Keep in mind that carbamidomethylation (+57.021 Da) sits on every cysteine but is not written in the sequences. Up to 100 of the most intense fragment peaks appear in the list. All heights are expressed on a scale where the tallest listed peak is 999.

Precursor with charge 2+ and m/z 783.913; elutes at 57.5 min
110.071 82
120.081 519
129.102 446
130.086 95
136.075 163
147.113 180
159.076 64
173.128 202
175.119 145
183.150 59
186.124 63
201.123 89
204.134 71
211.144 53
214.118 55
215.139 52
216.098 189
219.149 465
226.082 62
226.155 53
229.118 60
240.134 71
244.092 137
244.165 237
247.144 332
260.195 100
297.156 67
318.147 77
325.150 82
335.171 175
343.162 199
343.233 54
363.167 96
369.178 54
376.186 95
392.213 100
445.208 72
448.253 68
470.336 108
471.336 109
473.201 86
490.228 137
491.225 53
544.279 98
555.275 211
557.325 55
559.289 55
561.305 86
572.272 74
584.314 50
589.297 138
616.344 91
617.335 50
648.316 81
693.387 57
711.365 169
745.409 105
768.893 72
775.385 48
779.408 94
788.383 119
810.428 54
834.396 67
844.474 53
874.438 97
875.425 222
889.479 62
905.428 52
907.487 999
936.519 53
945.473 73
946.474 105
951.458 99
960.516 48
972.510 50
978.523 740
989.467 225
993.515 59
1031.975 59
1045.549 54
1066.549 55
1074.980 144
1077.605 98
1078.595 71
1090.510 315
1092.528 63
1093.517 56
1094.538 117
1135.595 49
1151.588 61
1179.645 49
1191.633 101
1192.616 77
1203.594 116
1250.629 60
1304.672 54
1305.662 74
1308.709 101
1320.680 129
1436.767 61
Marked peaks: 147.113 = y1, 204.134 = y2, 392.213 = y4, 555.275 = y5, 711.365 = y7, 810.428 = y8, 907.487 = y9, 978.523 = y10, 1191.633 = y12, 1320.680 = y13, 247.144 = b2, 376.186 = b3, 490.228 = b4, 589.297 = b5, 129.102 = y1-H2O, 130.086 = y1-NH3, 186.124 = y2-H2O, 889.479 = y9-H2O, 960.516 = y10-H2O, 473.201 = b4-NH3, 572.272 = b5-NH3, 219.149 = a2, 561.305 = a5, 201.123 = internal VE-CO, 214.118 = internal NV, 226.082 = internal EN-H2O, 229.118 = internal VE, 244.092 = internal EN, 325.150 = internal VEN-H2O, 343.162 = internal VEN, 120.081 = immonium F, 136.075 = immonium Y
Top hit: FVENVAPVGVYTSGK (confidence 0.99)
Modified residues: none
Theoretical neutral mass: 1565.8090 Da
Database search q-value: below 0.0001
From protein: DNA replication licensing factor MCM5 (100116070, A0A7M7G2N5)
Protein positions: 394-408
Protein's organism: Nasonia vitripennis
Probable second peptide in the scan: TGGFLTNSGDVNLDR/2 at m/z 783.38, with 159.076 = b2, 175.119 = y1, 216.098 = b3, 363.167 = b4, 616.344 = y5, 788.383 = y7, 875.425 = y8, 989.467 = y9, 1090.510 = y10, 1203.594 = y11

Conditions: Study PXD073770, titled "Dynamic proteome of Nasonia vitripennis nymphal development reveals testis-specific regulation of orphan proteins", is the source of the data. The sample was obtained from Nasonia vitripennis. The enzyme used for digestion was trypsin. Analysis was carried out on Q Exactive HF.